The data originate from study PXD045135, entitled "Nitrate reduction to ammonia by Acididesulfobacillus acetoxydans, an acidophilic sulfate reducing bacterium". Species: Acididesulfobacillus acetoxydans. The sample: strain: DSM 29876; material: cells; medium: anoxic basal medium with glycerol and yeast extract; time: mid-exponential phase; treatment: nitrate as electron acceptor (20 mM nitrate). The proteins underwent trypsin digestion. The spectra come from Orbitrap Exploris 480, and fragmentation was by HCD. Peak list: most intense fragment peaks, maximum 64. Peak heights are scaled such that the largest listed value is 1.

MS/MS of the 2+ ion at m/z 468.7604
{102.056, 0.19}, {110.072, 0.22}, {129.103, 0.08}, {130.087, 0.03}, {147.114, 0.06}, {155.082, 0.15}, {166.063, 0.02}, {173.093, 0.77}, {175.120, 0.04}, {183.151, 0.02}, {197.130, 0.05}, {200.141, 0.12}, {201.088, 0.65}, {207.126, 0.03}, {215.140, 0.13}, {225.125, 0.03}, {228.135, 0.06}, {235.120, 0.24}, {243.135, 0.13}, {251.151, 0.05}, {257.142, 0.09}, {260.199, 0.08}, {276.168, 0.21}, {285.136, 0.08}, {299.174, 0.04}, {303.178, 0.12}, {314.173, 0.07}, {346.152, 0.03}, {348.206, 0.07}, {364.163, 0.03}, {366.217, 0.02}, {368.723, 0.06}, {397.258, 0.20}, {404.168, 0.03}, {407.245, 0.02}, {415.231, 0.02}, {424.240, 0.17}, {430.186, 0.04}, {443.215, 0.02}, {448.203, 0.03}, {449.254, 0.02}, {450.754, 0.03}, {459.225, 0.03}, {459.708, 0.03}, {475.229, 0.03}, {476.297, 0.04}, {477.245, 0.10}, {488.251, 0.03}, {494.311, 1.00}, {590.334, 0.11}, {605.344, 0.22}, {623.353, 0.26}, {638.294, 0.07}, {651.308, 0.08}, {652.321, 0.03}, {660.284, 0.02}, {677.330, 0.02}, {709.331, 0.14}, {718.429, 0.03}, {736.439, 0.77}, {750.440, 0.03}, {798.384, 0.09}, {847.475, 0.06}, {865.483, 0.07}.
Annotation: 102.06 [immonium E]; 110.07 [immonium H]; 129.10 [y1-18]; 130.09 [y1-17]; 147.11 [y1]; 173.09 [a2]; 201.09 [b2]; 207.13 [internal PH-28]; 215.14 [internal EI-28]; 225.13 [internal EI-18]; 235.12 [internal PH]; 243.14 [internal EI]; 251.15 [internal HL]; 260.20 [y2]; 303.18 [y5-18^2+]; 314.17 [b3]; 346.15 [internal EPH-18]; 348.21 [internal PHL]; 364.16 [internal EPH]; 368.72 [y6^2+]; 397.26 [y3]; 424.24 [y7-18^2+]; 443.22 [b4]; 476.30 [y4-18]; 477.25 [internal IEPH]; 494.31 [y4]; 605.34 [y5-18]; 623.35 [y5]; 677.33 [b6]; 718.43 [y6-18]; 736.44 [y6]; 847.48 [y7-18]; 865.48 [y7]
Peptide matches:
1. AEIEPHLK (high, 90%)
Elemental formula: C42H69N11O13; Precursor error: -1.5 ppm; Intensity explained: 77%; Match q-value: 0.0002; Protein: Ketol-acid reductoisomerase (NADP(+)) (ilvC, A0A8S0XBV1); Position in protein: 92-99; Protein's organism: Acididesulfobacillus acetoxydans; Measured neutral mass: 935.506 Da; Residues the ladder does not order: none
Probably mixed in: HFYPDTR (2+, m/z 468.22): 175.12 [y1]; 276.17 [y2]; 285.14 [b2]; 448.20 [b3]; 488.25 [y4]; 660.28 [b5]; 798.38 [y6]